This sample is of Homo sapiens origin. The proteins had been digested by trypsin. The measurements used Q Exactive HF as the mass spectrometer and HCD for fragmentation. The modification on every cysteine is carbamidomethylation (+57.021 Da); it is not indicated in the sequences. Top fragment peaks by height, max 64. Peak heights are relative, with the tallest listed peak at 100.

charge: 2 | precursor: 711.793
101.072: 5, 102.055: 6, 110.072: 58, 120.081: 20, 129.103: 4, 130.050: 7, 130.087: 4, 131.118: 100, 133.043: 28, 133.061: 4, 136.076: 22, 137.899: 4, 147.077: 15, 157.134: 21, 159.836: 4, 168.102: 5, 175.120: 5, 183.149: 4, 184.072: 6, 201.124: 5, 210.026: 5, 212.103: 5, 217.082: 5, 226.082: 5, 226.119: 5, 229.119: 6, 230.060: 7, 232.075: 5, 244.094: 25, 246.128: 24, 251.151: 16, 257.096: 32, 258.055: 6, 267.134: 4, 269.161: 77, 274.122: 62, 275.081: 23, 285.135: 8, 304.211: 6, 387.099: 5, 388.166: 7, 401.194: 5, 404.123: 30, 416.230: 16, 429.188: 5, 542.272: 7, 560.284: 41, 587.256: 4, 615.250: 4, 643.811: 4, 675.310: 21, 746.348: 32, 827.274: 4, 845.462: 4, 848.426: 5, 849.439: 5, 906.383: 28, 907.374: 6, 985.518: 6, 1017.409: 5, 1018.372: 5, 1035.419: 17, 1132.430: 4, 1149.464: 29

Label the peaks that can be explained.
269.161 = y2 | 416.230 = y3 | 560.284 = y5 | 675.310 = y6 | 746.348 = y7 | 906.383 = y8 | 1035.419 = y9 | 1149.464 = y10 | 274.122 = b2 | 388.166 = b3 | 251.151 = y2-H2O | 542.272 = y5-H2O | 1017.409 = y9-H2O | 1132.430 = y10-NH3 | 246.128 = a2 | 226.082 = int(NE-H2O) | 232.075 = int(CA) | 244.094 = int(NE) | 275.081 = int(CN) | 285.135 = int(FH) | 404.123 = int(CNE) | 429.188 = int(GSFH) | 102.055 = imm E | 110.072 = imm H | 120.081 = imm F | 133.043 = imm C(cam)

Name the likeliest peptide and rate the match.
* LCNECADGSFHL, probability 99%

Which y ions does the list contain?
y2, y3, y5, y6, y7, y8, y9 and y10.

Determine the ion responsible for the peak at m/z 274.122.
The peak at m/z 274.122 belongs to b2, i.e. the first 2 residues (LC), charge 1+.

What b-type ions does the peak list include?
b2 and b3.